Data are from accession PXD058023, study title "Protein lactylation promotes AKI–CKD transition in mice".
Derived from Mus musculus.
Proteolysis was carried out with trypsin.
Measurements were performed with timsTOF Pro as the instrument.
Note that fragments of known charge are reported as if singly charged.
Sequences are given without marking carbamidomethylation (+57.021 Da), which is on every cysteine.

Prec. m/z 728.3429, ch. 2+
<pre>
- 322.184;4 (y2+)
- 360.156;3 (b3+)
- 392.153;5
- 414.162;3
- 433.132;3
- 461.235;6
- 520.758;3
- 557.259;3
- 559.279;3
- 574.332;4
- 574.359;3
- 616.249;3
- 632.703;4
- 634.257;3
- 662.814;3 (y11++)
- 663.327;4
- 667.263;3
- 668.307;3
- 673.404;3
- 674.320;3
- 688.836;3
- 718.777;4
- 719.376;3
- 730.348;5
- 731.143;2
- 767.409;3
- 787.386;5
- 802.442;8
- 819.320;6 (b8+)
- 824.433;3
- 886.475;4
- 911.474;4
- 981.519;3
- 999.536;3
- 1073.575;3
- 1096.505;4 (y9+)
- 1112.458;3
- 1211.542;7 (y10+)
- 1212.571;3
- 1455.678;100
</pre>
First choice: MIDGESGEK(hib)TFR - 35%
Measured neutral mass: 1454.671 Da